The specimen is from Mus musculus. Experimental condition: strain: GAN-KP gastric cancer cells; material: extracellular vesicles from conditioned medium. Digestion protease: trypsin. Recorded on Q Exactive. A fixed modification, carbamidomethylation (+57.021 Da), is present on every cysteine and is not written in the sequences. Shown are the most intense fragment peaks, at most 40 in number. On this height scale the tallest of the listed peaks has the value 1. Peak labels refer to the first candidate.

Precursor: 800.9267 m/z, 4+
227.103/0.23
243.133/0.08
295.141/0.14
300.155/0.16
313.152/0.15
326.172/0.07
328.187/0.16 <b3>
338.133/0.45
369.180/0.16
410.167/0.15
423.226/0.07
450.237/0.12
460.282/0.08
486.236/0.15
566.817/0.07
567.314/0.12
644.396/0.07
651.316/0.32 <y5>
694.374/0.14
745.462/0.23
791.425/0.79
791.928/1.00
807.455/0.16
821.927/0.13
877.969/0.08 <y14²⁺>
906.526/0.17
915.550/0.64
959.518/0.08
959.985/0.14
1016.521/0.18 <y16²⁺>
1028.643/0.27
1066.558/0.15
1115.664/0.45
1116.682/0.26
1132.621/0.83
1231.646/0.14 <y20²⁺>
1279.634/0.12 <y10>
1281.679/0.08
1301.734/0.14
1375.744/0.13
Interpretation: VLDPNTVFALVNYISFKGKWEKPFEMK
Reliability: high, 90%
Alternatives: none
Elemental formula: C153H230N34O39S
Calculated monoisotopic mass: 3199.6780 Da
Precursor mass error: -0.1 ppm
Bond coverage: 6 of 26
Source protein: Alpha-1-antiproteinase (SERPINA1, P34955)
Organism: Bos taurus
Observed mass: 3199.678 Da
Residues whose order the peaks leave open: V1-D3, P4-V7, F8-V11, N12-Y13, I14-K17, G18-K22, P23-K27